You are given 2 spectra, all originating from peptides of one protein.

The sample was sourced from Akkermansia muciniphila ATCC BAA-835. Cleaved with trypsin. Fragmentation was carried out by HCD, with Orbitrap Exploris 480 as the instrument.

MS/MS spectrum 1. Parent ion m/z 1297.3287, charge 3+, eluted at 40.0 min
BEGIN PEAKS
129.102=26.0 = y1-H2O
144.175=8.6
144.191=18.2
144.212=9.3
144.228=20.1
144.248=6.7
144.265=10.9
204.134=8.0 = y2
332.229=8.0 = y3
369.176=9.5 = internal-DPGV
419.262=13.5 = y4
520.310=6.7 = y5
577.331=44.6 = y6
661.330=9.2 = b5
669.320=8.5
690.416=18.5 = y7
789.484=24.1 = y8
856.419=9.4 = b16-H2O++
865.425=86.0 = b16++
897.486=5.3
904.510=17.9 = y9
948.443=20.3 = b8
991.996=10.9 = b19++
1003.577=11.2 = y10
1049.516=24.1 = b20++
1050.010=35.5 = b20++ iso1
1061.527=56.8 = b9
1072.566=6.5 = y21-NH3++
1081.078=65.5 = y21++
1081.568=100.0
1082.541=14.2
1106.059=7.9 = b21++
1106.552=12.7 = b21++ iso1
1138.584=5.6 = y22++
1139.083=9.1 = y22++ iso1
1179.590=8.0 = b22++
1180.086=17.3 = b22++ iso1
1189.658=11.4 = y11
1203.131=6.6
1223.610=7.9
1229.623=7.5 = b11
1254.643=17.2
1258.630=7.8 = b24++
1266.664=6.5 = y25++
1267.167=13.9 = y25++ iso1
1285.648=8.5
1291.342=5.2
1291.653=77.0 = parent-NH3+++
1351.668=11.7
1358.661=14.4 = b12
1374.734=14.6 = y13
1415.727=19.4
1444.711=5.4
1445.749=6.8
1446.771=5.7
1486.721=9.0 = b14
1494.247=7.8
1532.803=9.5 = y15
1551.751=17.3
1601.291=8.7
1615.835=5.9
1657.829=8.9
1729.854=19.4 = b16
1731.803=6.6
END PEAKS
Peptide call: EFRVEASELPAEGAKDPGVDLFSAGQWVDVIGTSKGK, 0.99

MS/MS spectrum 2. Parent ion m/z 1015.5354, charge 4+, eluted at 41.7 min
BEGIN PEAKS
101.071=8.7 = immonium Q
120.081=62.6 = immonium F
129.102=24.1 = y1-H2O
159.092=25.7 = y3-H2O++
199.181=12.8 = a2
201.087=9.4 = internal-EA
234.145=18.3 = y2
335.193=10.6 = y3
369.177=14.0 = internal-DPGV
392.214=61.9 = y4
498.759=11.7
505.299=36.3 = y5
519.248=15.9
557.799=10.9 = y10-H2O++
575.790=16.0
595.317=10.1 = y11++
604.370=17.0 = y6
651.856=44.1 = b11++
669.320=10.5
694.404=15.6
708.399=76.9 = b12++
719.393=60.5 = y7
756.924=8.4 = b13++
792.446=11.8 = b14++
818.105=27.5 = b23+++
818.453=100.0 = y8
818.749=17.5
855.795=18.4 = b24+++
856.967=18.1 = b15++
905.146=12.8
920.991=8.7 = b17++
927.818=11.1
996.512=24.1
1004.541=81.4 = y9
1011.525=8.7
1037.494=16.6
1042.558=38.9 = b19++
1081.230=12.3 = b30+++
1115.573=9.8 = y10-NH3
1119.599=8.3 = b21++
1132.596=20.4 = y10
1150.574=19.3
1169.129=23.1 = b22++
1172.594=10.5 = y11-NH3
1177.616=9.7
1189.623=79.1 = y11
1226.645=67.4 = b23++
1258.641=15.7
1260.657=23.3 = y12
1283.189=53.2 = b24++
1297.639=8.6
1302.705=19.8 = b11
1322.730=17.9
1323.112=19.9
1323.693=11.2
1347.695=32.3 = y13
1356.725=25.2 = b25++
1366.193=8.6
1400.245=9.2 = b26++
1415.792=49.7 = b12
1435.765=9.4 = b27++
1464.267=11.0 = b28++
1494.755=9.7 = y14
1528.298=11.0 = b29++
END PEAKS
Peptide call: LLKEFRVEASELPAEGAKDPGVDLFSAGQWVDVIGTSK, 0.99

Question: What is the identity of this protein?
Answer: Large ribosomal subunit protein uL3 (rplC, B2UMU0).

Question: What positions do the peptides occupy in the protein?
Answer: LLKEFRVEASELPAEGAKDPGVDLFSAGQWVDVIGTSK (80-117), EFRVEASELPAEGAKDPGVDLFSAGQWVDVIGTSKGK (83-119).

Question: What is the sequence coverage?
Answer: 19% (40 of 211 residues).